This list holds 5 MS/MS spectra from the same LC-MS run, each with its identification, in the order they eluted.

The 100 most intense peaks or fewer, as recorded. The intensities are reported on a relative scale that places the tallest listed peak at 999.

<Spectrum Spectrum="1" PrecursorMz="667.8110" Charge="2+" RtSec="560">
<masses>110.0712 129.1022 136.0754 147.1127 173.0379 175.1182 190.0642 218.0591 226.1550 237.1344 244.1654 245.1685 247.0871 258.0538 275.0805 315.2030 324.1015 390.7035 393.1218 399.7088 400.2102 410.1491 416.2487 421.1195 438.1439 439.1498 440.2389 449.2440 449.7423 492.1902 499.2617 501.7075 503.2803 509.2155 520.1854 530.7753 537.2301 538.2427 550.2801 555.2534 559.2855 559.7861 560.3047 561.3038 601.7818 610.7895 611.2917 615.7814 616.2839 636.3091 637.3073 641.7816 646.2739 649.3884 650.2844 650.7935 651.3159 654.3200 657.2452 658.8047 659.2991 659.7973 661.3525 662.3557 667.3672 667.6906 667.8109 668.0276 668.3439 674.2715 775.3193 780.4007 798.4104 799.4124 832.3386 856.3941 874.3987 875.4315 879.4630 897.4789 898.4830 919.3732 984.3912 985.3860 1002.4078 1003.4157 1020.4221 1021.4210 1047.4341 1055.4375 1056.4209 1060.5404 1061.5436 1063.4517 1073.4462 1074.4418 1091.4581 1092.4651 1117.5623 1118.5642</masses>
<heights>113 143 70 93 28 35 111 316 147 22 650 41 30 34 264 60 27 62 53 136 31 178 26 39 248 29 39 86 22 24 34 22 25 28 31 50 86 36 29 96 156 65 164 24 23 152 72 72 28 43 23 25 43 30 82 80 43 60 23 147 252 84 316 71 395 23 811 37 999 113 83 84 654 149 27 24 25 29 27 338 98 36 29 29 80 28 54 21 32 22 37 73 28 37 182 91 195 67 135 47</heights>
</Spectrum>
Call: NCGYVHTGSTAPK (99%)
Calculated monoisotopic mass: 1333.6085 Da | Matched intensity: 77%
Ion assignments:
147.11 y1
244.17 y2
315.20 y3
416.25 y4
503.28 y5
560.30 y6
661.35 y7
798.41 y8
399.71 y8^2
897.48 y9
449.24 y9^2
1060.54 y10
530.78 y10^2
1117.56 y11
559.29 y11^2
610.79 y12^2
218.06 b2
275.08 b3
438.14 b4
674.27 b6
775.32 b7
832.34 b8
919.37 b9
1020.42 b10
1091.46 b11
129.10 y1-H2O
226.16 y2-H2O
780.40 y8-H2O
390.70 y8-H2O^2
879.46 y9-H2O
440.24 y9-H2O^2
550.28 y11-H2O^2
601.78 y12-H2O^2
258.05 b3-NH3
421.12 b4-NH3
520.19 b5-NH3
657.25 b6-NH3
1002.41 b10-H2O
501.71 b10-H2O^2
1073.45 b11-H2O
537.23 b11-H2O^2
190.06 a2
247.09 a3
410.15 a4
646.27 a6
658.80 precursor-H2O^2
659.30 precursor-NH3^2
667.81 precursor^2
237.13 internal VH
324.10 internal CGY
110.07 imm H
136.08 imm Y
245.17 y2 13C
400.21 y8^2 13C
439.15 b4 13C
449.74 y9^2 13C
559.79 y11^2 13C
561.30 y6 13C
611.29 y12^2 13C
659.80 precursor-NH3^2 13C
662.36 y7 13C
799.41 y8 13C
898.48 y9 13C
1003.42 b10-H2O 13C
1021.42 b10 13C
1061.54 y10 13C
1074.44 b11-H2O 13C
1092.47 b11 13C
1118.56 y11 13C

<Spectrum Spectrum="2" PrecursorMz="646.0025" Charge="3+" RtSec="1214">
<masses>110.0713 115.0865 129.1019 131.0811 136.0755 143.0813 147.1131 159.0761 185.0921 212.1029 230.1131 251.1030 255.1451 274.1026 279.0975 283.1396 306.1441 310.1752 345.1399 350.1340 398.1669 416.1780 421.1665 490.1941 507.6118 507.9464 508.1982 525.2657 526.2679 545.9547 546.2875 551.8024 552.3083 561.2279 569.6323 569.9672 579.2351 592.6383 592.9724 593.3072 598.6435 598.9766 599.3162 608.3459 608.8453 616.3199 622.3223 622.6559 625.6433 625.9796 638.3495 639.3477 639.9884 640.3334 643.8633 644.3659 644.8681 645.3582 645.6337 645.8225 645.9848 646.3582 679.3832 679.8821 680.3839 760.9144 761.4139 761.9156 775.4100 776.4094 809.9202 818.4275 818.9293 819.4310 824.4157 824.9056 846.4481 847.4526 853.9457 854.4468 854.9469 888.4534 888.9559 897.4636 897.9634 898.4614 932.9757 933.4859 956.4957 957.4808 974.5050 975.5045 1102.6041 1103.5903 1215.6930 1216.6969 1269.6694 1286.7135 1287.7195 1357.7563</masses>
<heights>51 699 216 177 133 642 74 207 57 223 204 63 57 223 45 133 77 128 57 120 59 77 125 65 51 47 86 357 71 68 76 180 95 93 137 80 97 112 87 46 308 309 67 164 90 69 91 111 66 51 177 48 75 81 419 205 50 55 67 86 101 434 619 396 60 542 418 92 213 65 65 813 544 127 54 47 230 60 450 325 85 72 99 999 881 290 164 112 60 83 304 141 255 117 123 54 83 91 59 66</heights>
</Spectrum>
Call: AASADYAALKQAHISQYK (99%)
Calculated monoisotopic mass: 1934.9850 Da | Matched intensity: 87%
Ion assignments:
147.11 y1
310.18 y2
525.27 y4
638.35 y5
775.41 y6
846.45 y7
974.51 y8
1102.60 y9
551.80 y9^2
1215.69 y10
608.35 y10^2
1286.71 y11
643.86 y11^2
1357.76 y12
679.38 y12^2
760.91 y13^2
818.43 y14^2
853.95 y15^2
569.63 y15^3
897.46 y16^2
598.64 y16^3
932.98 y17^2
622.32 y17^3
143.08 b2
230.11 b3
416.18 b5
579.24 b6
129.10 y1-H2O
956.50 y8-H2O
957.48 y8-NH3
809.92 y14-NH3^2
888.45 y16-H2O^2
888.96 y16-NH3^2
212.10 b3-H2O
283.14 b4-H2O
398.17 b5-H2O
561.23 b6-H2O
115.09 a2
131.08 internal AS-CO
159.08 internal AS
251.10 internal DY-CO
274.10 internal SAD
279.10 internal DY
306.14 internal YAA
345.14 internal ASAD
350.13 internal ADY
110.07 imm H
136.08 imm Y
526.27 y4 13C
552.31 y9^2 13C
569.97 y15^3 13C
598.98 y16^3 13C
599.32 y16^3 13C2
608.85 y10^2 13C
622.66 y17^3 13C
639.35 y5 13C
644.37 y11^2 13C
644.87 y11^2 13C2
679.88 y12^2 13C
680.38 y12^2 13C2
761.41 y13^2 13C
761.92 y13^2 13C2
776.41 y6 13C
818.93 y14^2 13C
819.43 y14^2 13C2
847.45 y7 13C
854.45 y15^2 13C
854.95 y15^2 13C2
897.96 y16^2 13C
898.46 y16^2 13C2
975.50 y8 13C
1216.70 y10 13C
1287.72 y11 13C

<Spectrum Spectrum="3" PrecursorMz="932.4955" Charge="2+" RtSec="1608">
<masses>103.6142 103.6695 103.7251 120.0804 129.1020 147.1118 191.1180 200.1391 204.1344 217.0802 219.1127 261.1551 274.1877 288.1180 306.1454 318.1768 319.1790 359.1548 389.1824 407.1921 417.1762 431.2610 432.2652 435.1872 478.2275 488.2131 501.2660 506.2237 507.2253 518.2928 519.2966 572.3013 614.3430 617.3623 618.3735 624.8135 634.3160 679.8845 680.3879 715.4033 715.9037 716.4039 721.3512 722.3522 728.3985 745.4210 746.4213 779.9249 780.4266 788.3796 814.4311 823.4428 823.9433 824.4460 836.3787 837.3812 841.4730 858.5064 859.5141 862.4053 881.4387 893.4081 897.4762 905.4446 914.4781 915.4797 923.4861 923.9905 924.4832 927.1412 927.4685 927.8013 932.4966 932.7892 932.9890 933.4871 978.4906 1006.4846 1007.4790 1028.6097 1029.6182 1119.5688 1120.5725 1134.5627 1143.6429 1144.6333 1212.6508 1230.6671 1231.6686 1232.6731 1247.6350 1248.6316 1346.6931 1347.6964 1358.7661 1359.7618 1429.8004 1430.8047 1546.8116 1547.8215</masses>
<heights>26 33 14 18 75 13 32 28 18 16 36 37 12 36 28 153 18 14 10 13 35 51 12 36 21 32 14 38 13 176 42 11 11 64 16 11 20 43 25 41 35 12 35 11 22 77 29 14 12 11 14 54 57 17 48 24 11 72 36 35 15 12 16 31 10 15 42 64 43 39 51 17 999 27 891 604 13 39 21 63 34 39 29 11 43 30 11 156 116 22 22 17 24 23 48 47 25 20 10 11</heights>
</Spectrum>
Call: AFSEAKSDGIIQVSIGGGK (99%)
Calculated monoisotopic mass: 1862.9738 Da | Matched intensity: 65%
Ion assignments:
147.11 y1
204.13 y2
261.16 y3
318.18 y4
431.26 y5
518.29 y6
617.36 y7
745.42 y8
858.51 y9
1028.61 y11
1143.64 y12
1230.67 y13
1358.77 y14
679.88 y14^2
1429.80 y15
715.40 y15^2
779.92 y16^2
823.44 y17^2
219.11 b2
306.15 b3
435.19 b4
506.22 b5
634.32 b6
721.35 b7
836.38 b8
893.41 b9
1006.48 b10
1119.57 b11
1247.64 b12
1346.69 b13
1546.81 b15
129.10 y1-H2O
501.27 y6-NH3
728.40 y8-NH3
841.47 y9-NH3
1212.65 y13-H2O
814.43 y17-H2O^2
417.18 b4-H2O
488.21 b5-H2O
191.12 a2
407.19 a4
478.23 a5
978.49 a10
923.49 precursor-H2O^2
932.50 precursor^2
200.14 internal AK
217.08 internal SE
288.12 internal SEA
120.08 imm F
319.18 y4 13C
432.27 y5 13C
507.23 b5 13C
519.30 y6 13C
680.39 y14^2 13C
715.90 y15^2 13C
716.40 y15^2 13C2
722.35 b7 13C
746.42 y8 13C
780.43 y16^2 13C
823.94 y17^2 13C
824.45 y17^2 13C2
837.38 b8 13C
859.51 y9 13C
923.99 precursor-H2O^2 13C
1007.48 b10 13C
1029.62 y11 13C
1120.57 b11 13C
1231.67 y13 13C
1232.67 y13 13C2
1248.63 b12 13C
1347.70 b13 13C
1359.76 y14 13C
1430.80 y15 13C
1547.82 b15 13C

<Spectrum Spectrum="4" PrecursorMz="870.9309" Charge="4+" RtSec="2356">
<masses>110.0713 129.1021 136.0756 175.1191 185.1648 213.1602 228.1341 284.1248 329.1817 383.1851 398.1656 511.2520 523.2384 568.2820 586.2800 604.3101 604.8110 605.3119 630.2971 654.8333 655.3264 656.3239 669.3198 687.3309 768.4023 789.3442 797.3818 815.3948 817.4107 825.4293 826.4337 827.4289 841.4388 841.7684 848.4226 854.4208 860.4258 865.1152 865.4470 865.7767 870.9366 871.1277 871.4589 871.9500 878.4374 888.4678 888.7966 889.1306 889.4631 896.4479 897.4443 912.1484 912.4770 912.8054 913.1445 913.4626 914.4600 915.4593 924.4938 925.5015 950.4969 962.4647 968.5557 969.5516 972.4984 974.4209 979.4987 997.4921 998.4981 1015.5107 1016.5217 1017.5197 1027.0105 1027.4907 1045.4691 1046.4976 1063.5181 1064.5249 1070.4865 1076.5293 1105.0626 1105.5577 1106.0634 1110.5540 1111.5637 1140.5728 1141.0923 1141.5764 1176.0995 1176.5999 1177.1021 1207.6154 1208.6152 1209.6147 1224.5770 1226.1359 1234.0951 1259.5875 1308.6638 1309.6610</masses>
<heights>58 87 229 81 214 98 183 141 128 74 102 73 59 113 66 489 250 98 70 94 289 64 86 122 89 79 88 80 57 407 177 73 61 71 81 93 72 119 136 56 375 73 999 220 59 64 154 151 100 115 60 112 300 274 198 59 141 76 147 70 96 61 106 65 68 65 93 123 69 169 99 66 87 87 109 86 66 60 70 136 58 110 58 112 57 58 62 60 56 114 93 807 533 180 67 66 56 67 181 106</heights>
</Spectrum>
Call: VQTPSGGSTVTPNGEIYDGQALTPGEVGISYVMR (90%)
Calculated monoisotopic mass: 3479.6879 Da | Matched intensity: 47%
Ion assignments:
175.12 y1
568.28 y4
655.33 y5
768.40 y6
825.43 y7
924.49 y8
1110.55 y10
1207.62 y11
604.31 y11^2
1308.66 y12
654.83 y12^2
228.13 b2
329.18 b3
815.39 b9
914.46 b10
1015.51 b11
797.38 b9-H2O
896.45 b10-H2O
997.49 b11-H2O
284.12 internal PGE
398.17 internal PNGE
511.25 internal PNGEI
136.08 imm Y
604.81 y11^2 13C
605.31 y11^2 13C2
656.32 y5 13C
826.43 y7 13C
897.44 b10-H2O 13C
915.46 b10 13C
925.50 y8 13C
998.50 b11-H2O 13C
1016.52 b11 13C
1017.52 b11 13C2
1111.56 y10 13C
1208.62 y11 13C
1209.61 y11 13C2
1309.66 y12 13C

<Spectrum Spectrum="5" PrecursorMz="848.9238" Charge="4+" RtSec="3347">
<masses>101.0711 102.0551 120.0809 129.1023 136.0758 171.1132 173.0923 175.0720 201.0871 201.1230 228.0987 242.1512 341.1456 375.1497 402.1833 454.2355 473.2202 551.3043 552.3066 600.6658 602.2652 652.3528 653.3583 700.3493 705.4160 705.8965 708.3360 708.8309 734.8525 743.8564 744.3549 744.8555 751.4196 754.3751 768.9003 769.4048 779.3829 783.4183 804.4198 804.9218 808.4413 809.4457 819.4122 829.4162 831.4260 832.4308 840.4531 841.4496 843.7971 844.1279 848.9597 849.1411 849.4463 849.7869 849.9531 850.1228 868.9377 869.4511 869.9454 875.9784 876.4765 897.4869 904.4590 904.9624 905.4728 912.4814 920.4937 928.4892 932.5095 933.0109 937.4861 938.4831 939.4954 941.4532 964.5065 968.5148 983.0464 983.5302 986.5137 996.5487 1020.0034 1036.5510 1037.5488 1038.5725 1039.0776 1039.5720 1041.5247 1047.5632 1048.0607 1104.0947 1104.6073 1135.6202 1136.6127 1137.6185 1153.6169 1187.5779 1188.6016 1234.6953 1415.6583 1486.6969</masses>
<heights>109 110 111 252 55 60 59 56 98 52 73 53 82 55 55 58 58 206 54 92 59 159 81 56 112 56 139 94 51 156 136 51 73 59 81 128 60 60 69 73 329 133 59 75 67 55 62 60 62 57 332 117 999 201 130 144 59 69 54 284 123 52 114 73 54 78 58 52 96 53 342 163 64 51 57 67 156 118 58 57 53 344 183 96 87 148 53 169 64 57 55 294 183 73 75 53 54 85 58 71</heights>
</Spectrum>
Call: SSAEEEALVRDVEAVAEAGACAVVVEGVTPHAAR (99%)
Calculated monoisotopic mass: 3391.6678 Da | Matched intensity: 37%
Ion assignments:
551.30 y5
652.35 y6
751.42 y7
808.44 y8
937.49 y9
1036.55 y10
1135.62 y11
1234.70 y12
768.90 y16^2
804.42 y17^2
868.94 y18^2
904.46 y19^2
175.07 b2
375.15 b4
1415.66 b13
708.34 b13^2
1486.70 b14
743.86 b14^2
228.10 b3-H2O
734.85 b14-H2O^2
242.15 internal AVA
102.06 imm E
552.31 y5 13C
653.36 y6 13C
744.35 b14^2 13C
744.86 b14^2 13C2
769.40 y16^2 13C
804.92 y17^2 13C
809.45 y8 13C
904.96 y19^2 13C
938.48 y9 13C
1037.55 y10 13C

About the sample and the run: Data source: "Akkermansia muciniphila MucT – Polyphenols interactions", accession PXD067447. Taxon: Akkermansia muciniphila ATCC BAA-835. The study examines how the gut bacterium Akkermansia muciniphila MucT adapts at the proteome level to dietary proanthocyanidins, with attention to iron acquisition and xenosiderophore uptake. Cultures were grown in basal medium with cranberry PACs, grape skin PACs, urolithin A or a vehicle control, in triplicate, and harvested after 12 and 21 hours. Sample details: strain: MucT (ATCC BAA-835); material: cells; medium: basal medium; treatment: vehicle control; time: 21 h. Proteolysis: trypsin. Instrument = Orbitrap Exploris 480; fragmentation = HCD.